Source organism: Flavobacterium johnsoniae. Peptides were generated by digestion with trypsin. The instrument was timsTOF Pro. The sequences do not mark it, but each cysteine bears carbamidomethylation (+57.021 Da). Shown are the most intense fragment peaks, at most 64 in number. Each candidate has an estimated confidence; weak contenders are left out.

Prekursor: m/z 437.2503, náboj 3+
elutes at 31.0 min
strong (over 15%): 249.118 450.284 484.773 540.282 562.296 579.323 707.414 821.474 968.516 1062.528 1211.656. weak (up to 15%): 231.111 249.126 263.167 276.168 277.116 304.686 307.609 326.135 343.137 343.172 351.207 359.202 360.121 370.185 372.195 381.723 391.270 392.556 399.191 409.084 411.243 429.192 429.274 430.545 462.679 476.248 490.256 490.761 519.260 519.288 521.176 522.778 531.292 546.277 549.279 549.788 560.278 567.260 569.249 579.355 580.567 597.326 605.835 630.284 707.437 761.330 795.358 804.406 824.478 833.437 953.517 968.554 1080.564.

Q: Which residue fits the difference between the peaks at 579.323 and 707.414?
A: Taking the difference yields 128.091, in agreement with lysine (K), residue mass 128.095.

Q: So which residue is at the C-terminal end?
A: Arginine (R)

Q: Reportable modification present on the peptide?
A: Modifications to report: none.

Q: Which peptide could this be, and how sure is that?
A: VIEFNKEFKR (good, 90%)

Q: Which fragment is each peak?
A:
411.24: y6++
450.28: y3
476.25: y7-NH3++
484.77: y7++
519.26: int. EFNK
540.28: y8-H2O++
562.30: y4-NH3
579.32: y4
597.33: y9-NH3++
605.84: y9++
707.41: y5
821.47: y6
968.52: y7
1080.56: y8-NH3

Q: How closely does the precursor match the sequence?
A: From the calculated m/z, 437.2470, an error of +7.7 ppm follows.